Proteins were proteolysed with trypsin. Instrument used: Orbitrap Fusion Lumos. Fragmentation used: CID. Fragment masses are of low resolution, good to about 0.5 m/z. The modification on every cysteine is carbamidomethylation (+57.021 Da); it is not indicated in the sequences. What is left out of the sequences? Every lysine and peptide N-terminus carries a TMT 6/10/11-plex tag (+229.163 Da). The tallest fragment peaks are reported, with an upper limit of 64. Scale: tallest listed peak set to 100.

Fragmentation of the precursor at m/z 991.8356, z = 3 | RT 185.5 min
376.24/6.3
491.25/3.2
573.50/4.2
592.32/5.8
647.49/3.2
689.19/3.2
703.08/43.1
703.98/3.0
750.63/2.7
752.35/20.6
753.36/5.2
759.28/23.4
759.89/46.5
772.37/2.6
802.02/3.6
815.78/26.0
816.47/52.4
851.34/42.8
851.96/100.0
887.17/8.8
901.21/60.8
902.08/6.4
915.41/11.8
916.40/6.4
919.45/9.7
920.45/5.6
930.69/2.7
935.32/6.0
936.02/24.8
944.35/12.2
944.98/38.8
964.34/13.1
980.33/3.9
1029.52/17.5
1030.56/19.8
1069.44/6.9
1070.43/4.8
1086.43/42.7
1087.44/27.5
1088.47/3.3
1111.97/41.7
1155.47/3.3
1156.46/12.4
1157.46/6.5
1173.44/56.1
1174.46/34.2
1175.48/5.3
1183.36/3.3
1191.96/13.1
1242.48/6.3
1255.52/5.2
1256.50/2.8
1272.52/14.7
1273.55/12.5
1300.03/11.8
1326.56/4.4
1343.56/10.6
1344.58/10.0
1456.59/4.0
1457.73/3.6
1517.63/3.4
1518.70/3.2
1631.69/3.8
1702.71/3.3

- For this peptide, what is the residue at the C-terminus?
  K, that is, lysine.

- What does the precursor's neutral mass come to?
  Computed: 2972.485 Da. Method: (m/z − 1.00728) × 3.

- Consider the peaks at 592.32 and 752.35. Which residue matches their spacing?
  The peaks are 160.03 apart, matching cysteine (C) with carbamidomethylation with residue mass 160.03.

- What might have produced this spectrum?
  1) LHEYFPEMQILAVSGNYCTDK - near certain

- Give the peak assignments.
  376.24 (y1), 491.25 (y2), 592.32 (y3), 703.08 (b9(2+)), 752.35 (y4), 753.36 (y4 isotope), 759.28 (b10(2+)), 772.37 (b4), 815.78 (b11(2+)), 851.34 (b12(2+)), 901.21 (b13(2+)), 915.41 (y5), 916.40 (y5 isotope), 919.45 (b5), 920.45 (b5 isotope), 944.98 (b14(2+)), 964.34 (b15-H2O(2+) or b15-NH3(2+)), 1029.52 (y6), 1069.44 (y7-NH3), 1070.43 (y7-NH3 isotope), 1086.43 (y7), 1087.44 (y7 isotope), 1111.97 (b17(2+)), 1155.47 (y8-H2O), 1156.46 (y8-NH3), 1157.46 (y8-NH3 isotope), 1173.44 (y8), 1174.46 (y8 isotope), 1191.96 (b18(2+)), 1255.52 (y9-NH3), 1256.50 (y9-NH3 isotope), 1272.52 (y9), 1273.55 (y9 isotope), 1300.03 (b20(2+)), 1326.56 (y10-NH3), 1343.56 (y10), 1344.58 (y10 isotope), 1456.59 (y11), 1457.73 (y11 isotope), 1517.63 (b10), 1518.70 (b10 isotope)

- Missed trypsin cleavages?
  Count: 0.